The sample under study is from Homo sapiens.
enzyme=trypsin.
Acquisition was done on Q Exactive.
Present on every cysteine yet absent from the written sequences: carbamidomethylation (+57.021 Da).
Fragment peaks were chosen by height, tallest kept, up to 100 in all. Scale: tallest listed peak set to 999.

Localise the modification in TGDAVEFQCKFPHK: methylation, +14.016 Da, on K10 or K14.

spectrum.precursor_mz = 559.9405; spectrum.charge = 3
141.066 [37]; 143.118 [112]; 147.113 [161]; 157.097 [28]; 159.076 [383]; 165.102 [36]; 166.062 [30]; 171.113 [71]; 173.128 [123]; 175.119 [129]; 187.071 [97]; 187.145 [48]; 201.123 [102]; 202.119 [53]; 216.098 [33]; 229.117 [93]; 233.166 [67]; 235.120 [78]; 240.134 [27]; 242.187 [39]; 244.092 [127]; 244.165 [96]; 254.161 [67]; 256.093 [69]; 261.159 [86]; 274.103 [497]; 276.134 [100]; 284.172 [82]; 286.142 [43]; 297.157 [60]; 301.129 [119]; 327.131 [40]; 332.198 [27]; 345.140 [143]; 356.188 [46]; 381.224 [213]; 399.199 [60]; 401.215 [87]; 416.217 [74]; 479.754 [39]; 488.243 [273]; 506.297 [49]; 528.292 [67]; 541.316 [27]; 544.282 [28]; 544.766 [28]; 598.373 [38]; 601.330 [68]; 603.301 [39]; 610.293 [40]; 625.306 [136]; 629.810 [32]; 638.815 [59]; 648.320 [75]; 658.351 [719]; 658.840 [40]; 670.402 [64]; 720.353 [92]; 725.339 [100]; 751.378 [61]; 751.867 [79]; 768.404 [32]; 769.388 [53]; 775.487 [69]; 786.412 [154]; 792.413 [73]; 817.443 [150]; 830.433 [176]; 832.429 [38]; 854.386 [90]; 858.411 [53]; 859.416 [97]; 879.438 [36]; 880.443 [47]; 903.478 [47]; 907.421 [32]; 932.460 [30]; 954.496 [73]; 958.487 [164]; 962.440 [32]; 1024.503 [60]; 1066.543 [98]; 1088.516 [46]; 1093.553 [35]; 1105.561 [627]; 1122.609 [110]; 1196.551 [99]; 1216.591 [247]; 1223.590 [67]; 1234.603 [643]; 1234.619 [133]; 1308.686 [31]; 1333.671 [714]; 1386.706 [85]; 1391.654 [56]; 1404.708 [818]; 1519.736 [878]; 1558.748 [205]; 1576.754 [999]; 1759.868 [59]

Result: site K10, TGDAVEFQCK(+14.02)FPHK. There is a fit between y1 at 147.113, y2 at 284.172 and y3 at 381.224 and K10, and none between y1 at 147.113, y2 at 284.172 and y3 at 381.224 and K14.

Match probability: 0.90
Annotated peaks: 147.11 [y1], 284.17 [y2], 381.22 [y3], 528.29 [y4], 670.40 [y5], 830.43 [y6], 958.49 [y7], 479.75 [y7(2+)], 1105.56 [y8], 1234.60 [y9], 1333.67 [y10], 1404.71 [y11], 1519.74 [y12], 1576.75 [y13], 159.08 [b2], 274.10 [b3], 345.14 [b4], 544.77 [y8-17(2+)], 1216.59 [y9-18], 1386.71 [y11-18], 1558.75 [y13-18], 141.07 [b2-18], 256.09 [b3-18], 327.13 [b4-18], 143.12 [internal-AV-28], 171.11 [internal-AV], 187.07 [internal-DA], 201.12 [internal-VE-28], 229.12 [internal-VE], 235.12 [internal-PH], 244.09 [internal-GDA], 276.13 [internal-FQ], 286.14 [internal-DAV]